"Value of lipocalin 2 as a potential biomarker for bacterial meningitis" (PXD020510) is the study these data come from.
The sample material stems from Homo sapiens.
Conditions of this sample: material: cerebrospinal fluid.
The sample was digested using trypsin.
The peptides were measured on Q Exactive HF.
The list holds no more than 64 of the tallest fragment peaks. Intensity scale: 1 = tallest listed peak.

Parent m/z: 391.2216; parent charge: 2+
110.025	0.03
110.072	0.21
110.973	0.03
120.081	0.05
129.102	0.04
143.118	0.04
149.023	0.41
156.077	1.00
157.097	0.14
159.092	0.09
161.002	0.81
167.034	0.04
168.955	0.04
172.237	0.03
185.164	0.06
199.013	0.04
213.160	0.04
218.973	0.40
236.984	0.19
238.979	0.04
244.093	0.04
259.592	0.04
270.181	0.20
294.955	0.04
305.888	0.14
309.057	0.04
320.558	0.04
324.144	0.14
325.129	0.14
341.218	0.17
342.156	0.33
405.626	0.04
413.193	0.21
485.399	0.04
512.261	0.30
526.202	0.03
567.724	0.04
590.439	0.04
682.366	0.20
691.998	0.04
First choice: VGIVAWH
Match probability: 99%
Molecular formula: C38H56N10O8; Monoisotopic mass: 780.4283 Da; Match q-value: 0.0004; Observed mass: 780.429 Da; Specificity: one end was not made by the enzyme
Interpreted peaks: 156.077 (y1), 342.156 (y2), 413.193 (y3), 512.261 (y4), 682.366 (y6), 157.097 (b2), 270.181 (b3), 324.144 (y2-H2O), 129.102 (a2), 185.164 (IV-CO internal), 213.160 (IV internal), 341.218 (GIVA internal), 110.072 (immonium H), 159.092 (immonium W)